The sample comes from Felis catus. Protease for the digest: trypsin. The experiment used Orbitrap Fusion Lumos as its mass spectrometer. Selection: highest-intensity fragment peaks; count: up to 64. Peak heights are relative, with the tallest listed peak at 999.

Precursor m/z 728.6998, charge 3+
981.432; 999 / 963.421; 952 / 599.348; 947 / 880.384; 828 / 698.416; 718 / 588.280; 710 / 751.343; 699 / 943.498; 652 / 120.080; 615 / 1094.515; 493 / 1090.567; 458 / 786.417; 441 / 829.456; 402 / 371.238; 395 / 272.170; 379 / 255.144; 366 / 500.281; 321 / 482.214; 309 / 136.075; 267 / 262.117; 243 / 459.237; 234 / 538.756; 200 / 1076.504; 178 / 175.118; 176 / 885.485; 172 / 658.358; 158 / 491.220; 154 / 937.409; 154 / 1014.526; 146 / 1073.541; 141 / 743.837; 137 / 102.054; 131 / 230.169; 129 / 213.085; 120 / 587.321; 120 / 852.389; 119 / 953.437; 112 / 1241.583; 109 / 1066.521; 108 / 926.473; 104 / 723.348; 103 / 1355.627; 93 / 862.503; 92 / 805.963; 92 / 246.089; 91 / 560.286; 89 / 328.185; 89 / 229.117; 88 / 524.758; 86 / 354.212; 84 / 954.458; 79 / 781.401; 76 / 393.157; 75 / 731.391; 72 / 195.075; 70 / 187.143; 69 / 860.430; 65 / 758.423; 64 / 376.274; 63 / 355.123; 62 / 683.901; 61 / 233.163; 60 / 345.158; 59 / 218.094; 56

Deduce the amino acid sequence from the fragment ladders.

Precursor neutral mass is 2183.078 Da (m/z 728.6998, charge state 3+).

y ladder as read from the C-terminus, with water plus a proton (19.018) as the base:
y1 175.118: +156.100 = R
y2 272.170: +97.052 = P
y3 371.238: +99.068 = V
y4 500.281: +129.043 = E
y5 599.348: +99.067 = V
y6 698.416: +99.068 = V
y7 829.456: +131.040 = M
y8 943.498: +114.042 = N
y9 1090.567: +147.069 = F
Step from the final y ion to the whole peptide (MH+): 1093.52 = an unread stretch

b ions in order from the N-terminus, measured from a proton (1.007):
b2 459.237: +458.230 = a gap that could be D + N, after taking off the terminal +229.16
b3 588.280: +129.043 = E
b4 751.343: +163.063 = Y
b5 880.384: +129.041 = E
b6 981.432: +101.048 = T
b7 1094.515: +113.083 = L/I
b8 1241.583: +147.068 = F
b9 1355.627: +114.044 = N

Together the steps give <458.230>EYETLFNMVVEVPR, with each open stretch written as its mass. L = Leu or Ile.

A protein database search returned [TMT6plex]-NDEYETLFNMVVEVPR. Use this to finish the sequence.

Gap 458.230 -> [TMT6plex]-ND (458.233)
Peptide mass: 2183.077 Da (calculated).

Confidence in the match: very strong
Identified fragments: 102.05 Imm-E | 120.08 Imm-F | 136.08 Imm-Y | 175.12 y1 | 218.09 int. NM-CO | 229.12 int. VE | 230.17 cleaved tag | 246.09 int. NM | 255.14 y2-NH3 | 262.12 int. FN | 272.17 y2 | 328.19 int. VVE | 345.16 int. NMV | 354.21 y3-NH3 | 371.24 y3 | 393.16 int. FNM | 459.24 b2 | 500.28 y4 | 560.29 a3 | 588.28 b3 | 599.35 y5 | 698.42 y6 | 723.35 a4 | 751.34 b4 | 829.46 y7 | 852.39 a5 | 880.38 b5 | 926.47 y8-NH3 | 943.50 y8 | 953.44 a6 | 963.42 b6-H2O | 981.43 b6 | 1066.52 a7 | 1073.54 y9-NH3 | 1076.50 b7-H2O | 1090.57 y9 | 1094.52 b7 | 1241.58 b8 | 1355.63 b9